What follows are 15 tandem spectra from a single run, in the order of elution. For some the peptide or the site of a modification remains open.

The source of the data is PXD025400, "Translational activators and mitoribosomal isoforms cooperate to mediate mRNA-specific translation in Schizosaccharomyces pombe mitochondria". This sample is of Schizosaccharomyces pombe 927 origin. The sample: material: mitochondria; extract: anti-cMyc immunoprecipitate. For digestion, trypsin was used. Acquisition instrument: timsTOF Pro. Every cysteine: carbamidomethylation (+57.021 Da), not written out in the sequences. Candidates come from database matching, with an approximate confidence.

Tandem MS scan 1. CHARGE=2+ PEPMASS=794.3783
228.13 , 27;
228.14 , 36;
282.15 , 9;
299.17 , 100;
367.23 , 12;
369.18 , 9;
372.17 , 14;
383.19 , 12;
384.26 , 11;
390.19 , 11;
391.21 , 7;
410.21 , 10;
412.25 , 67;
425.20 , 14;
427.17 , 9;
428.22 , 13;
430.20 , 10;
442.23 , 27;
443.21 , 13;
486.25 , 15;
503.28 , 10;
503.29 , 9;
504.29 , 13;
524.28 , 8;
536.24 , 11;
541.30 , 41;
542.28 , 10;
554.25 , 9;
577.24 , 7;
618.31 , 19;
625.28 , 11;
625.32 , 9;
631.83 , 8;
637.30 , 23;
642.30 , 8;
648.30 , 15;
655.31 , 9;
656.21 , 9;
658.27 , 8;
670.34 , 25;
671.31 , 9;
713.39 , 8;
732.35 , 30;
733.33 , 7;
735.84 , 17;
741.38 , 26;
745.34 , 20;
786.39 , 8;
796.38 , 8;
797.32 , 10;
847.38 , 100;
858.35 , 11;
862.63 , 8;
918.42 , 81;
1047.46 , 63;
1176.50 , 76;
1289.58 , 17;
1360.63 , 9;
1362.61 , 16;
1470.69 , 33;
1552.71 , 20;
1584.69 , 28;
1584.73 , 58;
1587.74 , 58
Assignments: 1047.46 -> y9+, 541.30 -> b5+, 428.22 -> b4+, 410.21 -> b4-H2O+, 524.28 -> b5-NH3+
Possible identities:
* AIENLGDVESQEQR: 0.30

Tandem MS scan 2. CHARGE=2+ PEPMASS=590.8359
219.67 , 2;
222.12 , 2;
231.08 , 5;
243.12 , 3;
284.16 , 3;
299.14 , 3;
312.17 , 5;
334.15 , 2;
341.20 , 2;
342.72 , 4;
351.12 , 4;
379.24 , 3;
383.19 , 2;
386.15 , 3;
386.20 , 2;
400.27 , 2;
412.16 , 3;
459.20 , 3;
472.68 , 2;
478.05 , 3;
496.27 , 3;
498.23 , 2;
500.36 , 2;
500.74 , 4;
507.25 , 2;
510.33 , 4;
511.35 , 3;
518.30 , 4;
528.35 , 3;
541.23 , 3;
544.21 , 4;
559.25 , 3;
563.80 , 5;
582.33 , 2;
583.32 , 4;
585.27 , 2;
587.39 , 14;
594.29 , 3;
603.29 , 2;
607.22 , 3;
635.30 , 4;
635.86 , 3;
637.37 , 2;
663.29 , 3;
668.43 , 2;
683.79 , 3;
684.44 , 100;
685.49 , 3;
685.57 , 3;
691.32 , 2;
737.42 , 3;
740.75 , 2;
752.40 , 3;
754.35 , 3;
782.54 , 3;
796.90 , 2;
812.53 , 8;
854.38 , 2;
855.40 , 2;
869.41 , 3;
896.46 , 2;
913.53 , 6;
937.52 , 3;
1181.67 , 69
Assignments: nothing assigned
Possible identities: unassigned

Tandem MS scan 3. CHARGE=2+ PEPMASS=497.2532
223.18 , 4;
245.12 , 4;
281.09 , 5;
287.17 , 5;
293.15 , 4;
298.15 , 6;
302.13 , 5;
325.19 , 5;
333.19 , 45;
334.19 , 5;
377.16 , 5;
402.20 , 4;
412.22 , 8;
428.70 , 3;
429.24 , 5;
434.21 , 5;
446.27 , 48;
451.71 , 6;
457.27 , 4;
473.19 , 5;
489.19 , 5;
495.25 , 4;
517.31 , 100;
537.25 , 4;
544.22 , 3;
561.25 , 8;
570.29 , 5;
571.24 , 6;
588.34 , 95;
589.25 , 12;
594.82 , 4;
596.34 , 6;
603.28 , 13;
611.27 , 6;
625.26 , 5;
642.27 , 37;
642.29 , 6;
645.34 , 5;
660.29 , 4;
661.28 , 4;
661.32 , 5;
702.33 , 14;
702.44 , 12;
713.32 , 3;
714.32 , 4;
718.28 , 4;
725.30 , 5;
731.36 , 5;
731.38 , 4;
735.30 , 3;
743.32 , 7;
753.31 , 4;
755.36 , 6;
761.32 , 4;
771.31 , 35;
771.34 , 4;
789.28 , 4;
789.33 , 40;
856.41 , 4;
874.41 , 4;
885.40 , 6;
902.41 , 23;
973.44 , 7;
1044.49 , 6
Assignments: nothing assigned
Possible identities: no reliable match

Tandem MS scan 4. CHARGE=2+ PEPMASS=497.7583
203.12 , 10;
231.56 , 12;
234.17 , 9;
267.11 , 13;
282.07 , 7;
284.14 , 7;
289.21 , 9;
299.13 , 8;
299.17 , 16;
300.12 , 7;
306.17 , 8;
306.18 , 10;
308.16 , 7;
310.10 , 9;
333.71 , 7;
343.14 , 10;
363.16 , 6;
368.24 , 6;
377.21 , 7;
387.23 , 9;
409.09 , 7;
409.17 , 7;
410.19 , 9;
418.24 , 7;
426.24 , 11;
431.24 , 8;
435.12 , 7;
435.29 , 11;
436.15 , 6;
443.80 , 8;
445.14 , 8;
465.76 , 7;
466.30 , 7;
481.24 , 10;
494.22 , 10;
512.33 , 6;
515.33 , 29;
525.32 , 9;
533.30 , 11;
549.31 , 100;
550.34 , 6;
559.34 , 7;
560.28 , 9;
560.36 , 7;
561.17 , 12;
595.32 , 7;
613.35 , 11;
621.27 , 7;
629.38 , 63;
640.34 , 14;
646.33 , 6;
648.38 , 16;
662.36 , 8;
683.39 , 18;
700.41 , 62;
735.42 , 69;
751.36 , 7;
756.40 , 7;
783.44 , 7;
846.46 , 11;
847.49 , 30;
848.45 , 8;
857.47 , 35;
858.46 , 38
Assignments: 629.38 -> y5+, 700.41 -> y6+, 847.49 -> y7+, 515.33 -> y4+, 683.39 -> y6-NH3+, 299.17 -> internal ANI, 267.11 -> a2+, 465.76 -> prec-CH4SO++, 756.40 -> b7-CH4SO+
Possible identities:
* M(ox)FANINIR: 0.80

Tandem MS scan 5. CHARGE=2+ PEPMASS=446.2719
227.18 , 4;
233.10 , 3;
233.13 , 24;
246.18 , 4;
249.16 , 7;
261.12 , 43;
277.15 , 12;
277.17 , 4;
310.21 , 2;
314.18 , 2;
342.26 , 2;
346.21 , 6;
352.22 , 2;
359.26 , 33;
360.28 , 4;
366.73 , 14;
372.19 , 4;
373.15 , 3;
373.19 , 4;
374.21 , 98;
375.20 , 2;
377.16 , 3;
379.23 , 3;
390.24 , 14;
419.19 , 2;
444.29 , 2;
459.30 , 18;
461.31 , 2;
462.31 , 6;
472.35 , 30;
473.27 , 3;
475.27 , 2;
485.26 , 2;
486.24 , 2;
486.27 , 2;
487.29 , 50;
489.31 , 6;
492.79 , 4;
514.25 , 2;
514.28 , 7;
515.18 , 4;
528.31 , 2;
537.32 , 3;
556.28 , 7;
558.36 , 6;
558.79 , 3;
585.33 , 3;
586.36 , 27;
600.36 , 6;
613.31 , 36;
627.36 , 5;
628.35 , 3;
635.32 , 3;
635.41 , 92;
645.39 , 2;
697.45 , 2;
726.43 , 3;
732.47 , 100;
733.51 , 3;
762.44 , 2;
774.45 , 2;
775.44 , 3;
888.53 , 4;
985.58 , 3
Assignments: 732.47 -> y6+, 374.21 -> internal PYI, 635.41 -> y5+, 487.29 -> internal PYIL, 359.26 -> y3+, 472.35 -> y4+, 586.36 -> internal PYILV, 390.24 -> internal YIL, 366.73 -> y6++, 627.36 -> b6-H2O+, 246.18 -> y2+, 726.43 -> b7-H2O+, 419.19 -> b4+
Possible identities:
* GTPYILVK with an M+1 precursor: 0.55

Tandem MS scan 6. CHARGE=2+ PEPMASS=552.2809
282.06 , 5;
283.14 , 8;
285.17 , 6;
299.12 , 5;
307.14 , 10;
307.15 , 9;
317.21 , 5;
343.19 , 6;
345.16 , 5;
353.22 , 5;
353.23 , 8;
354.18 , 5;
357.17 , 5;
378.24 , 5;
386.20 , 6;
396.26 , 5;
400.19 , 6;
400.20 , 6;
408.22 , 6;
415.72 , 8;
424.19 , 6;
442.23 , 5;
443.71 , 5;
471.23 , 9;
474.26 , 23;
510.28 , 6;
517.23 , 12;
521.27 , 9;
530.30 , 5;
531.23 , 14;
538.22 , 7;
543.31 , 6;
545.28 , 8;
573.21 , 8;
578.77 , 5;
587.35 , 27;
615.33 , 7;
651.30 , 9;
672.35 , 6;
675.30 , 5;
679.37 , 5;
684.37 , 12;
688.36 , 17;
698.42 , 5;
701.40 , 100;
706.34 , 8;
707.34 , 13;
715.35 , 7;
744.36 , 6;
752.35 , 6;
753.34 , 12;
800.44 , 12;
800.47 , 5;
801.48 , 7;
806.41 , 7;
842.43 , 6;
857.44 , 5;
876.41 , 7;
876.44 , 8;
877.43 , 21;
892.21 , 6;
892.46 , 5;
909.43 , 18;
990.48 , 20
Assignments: 701.40 -> y6+, 587.35 -> y5+, 474.26 -> y4+, 684.37 -> y6-NH3+, 800.47 -> y7+, 357.17 -> internal NLE, 345.16 -> internal MVN
Possible identities:
* GDMVNLEVAR: 0.80

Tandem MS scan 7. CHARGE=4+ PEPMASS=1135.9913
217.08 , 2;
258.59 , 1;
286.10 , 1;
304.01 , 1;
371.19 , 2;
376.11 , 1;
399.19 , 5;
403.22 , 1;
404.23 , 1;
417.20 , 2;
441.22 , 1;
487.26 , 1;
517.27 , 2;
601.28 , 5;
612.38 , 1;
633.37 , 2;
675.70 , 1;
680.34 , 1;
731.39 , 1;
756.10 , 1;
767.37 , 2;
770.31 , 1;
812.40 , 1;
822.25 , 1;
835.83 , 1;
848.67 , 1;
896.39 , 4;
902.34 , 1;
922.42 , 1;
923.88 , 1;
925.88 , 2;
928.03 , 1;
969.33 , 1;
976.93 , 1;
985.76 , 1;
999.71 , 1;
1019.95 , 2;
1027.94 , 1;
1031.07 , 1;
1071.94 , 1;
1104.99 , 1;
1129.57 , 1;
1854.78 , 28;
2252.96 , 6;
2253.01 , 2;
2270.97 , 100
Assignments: nothing assigned
Possible identities: none found

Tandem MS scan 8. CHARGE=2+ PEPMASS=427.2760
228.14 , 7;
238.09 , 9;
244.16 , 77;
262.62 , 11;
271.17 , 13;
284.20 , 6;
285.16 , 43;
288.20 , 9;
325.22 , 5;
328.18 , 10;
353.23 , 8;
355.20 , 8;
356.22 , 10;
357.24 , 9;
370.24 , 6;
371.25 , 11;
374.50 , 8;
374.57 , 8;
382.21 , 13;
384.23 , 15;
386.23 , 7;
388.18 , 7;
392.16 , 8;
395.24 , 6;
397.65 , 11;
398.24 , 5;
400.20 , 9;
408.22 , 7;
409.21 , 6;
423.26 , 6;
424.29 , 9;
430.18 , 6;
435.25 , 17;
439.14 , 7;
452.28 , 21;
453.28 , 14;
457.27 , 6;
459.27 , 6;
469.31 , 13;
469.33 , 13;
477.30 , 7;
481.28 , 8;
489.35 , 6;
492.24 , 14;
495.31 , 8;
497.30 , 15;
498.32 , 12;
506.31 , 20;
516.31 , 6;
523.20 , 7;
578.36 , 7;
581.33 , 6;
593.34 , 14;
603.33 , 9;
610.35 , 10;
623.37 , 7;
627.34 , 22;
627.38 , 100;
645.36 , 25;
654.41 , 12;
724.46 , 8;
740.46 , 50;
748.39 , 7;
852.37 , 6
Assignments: 627.38 -> y6+, 244.16 -> y2+, 740.46 -> y7+, 285.16 -> internal GLN, 610.35 -> y6-NH3+, 457.27 -> y4+, 398.24 -> internal LGLN, 325.22 -> y3-H2O+
Possible identities:
* ILGLNVPK: 0.85
Error: -6.8 ppm; Intensity explained: 35%; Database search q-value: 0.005; Species: Schizosaccharomyces pombe

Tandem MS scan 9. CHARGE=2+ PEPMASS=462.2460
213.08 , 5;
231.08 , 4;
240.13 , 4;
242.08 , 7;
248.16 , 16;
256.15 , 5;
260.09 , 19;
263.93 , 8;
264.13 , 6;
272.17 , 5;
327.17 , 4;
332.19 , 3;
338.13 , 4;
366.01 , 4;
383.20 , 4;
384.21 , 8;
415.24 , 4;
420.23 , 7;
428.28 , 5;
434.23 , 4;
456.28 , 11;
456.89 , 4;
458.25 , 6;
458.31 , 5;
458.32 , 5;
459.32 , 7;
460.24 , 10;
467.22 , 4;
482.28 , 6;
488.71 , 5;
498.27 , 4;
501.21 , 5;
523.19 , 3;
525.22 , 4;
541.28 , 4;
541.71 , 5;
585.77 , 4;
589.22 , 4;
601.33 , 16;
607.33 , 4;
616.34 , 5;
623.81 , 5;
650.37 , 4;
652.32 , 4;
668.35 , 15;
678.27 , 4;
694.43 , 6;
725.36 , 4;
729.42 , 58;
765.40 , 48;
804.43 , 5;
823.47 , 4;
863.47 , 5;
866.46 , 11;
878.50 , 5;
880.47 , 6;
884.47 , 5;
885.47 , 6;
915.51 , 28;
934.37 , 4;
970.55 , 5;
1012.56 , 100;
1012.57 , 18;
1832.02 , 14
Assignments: nothing assigned
Possible identities: no peptide assigned

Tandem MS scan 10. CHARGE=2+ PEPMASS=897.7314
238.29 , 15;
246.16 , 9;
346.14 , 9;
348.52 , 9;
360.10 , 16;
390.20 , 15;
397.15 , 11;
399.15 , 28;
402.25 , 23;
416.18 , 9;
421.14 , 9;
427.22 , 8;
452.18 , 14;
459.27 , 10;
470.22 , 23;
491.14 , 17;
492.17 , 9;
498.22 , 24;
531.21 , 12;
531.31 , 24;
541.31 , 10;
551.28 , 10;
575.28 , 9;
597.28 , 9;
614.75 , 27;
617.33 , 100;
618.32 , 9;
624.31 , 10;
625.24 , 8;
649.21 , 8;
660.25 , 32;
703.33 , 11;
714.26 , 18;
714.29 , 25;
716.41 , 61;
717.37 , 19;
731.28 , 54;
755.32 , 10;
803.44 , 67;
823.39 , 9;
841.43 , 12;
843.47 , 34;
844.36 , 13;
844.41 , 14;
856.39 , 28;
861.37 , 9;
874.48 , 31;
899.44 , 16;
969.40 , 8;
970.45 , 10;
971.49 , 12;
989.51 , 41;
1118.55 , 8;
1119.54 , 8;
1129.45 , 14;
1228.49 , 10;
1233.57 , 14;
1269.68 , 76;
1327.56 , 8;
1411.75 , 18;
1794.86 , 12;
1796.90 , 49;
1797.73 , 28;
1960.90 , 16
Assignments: nothing assigned
Possible identities: no peptide assigned

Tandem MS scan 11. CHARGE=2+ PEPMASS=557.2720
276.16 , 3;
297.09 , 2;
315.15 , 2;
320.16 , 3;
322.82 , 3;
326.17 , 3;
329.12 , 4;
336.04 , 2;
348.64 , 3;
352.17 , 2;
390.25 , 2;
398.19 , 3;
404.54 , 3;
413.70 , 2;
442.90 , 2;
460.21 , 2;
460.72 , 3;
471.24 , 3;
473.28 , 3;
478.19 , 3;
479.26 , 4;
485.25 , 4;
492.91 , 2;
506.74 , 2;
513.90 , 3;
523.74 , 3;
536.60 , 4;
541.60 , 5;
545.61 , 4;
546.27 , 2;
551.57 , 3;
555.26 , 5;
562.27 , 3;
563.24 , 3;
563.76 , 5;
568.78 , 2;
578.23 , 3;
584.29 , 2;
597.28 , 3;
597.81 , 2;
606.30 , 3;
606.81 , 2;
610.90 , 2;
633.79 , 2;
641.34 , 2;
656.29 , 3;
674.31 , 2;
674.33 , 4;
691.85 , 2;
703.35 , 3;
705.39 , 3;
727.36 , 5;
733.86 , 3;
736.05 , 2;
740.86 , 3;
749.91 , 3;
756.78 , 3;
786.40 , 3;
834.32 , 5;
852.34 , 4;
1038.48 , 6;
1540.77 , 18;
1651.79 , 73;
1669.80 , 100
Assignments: nothing assigned
Possible identities: no reliable match

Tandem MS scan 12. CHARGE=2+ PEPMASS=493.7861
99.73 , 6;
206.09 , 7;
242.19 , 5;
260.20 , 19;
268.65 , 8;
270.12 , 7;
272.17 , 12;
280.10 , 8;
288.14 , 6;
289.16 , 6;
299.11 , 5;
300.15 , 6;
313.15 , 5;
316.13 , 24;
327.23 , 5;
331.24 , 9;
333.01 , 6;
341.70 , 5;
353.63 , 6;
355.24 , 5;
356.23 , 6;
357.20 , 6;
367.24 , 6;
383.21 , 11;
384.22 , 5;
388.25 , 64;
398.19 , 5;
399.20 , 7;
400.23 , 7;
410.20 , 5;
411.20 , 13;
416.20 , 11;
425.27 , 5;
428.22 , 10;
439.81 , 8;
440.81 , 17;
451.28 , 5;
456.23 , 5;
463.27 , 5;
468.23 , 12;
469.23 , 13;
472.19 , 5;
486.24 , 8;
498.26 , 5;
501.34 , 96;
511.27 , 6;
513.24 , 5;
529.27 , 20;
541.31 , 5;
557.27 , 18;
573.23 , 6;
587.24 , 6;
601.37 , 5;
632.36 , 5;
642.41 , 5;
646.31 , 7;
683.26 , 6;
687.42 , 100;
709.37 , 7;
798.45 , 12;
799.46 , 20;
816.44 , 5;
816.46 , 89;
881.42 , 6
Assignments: nothing assigned
Possible identities: none found

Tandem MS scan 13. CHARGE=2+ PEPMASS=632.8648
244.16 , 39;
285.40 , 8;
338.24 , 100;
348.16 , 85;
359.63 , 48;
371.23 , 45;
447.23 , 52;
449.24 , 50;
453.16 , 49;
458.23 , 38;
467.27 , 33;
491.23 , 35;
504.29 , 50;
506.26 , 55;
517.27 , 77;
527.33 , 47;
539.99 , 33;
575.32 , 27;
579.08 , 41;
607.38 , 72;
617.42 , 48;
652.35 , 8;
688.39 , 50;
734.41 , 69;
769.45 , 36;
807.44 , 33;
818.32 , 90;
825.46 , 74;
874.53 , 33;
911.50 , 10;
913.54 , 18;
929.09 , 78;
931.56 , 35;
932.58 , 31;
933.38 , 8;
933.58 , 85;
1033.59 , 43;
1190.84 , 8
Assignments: nothing assigned
Possible identities: no reliable match

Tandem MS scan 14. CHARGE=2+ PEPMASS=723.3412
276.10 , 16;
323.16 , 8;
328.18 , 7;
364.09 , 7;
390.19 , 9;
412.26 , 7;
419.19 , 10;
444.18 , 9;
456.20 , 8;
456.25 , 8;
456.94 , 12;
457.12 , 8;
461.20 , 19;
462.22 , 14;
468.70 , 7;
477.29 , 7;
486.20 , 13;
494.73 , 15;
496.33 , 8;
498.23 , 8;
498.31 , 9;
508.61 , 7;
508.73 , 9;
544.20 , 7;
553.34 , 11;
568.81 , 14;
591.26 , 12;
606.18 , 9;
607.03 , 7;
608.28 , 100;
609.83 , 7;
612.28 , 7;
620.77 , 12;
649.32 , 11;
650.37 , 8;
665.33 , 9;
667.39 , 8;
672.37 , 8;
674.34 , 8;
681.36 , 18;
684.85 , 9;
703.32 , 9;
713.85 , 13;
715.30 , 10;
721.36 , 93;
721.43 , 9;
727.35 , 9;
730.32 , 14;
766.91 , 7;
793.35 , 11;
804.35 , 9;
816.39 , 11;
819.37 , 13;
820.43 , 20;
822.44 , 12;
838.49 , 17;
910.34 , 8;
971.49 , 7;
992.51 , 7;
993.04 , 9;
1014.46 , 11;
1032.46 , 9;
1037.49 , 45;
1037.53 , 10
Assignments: nothing assigned
Possible identities: unidentified

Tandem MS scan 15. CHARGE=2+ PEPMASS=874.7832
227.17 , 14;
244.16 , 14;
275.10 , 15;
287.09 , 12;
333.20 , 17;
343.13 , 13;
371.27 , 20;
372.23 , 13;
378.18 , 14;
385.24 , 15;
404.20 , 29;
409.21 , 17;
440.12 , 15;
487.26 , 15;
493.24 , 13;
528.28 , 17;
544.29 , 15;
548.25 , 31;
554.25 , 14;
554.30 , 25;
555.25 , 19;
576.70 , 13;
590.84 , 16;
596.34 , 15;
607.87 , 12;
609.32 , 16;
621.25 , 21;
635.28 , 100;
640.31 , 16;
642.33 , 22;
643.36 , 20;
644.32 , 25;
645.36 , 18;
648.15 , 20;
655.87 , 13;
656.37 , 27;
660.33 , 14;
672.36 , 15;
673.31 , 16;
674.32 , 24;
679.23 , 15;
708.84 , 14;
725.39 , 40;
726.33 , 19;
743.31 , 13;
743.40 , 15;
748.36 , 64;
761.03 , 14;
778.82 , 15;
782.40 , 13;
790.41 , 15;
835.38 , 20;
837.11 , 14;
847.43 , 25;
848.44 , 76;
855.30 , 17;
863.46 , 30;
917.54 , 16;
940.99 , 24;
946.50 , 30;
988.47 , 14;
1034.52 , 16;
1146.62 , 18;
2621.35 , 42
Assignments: nothing assigned
Possible identities: unknown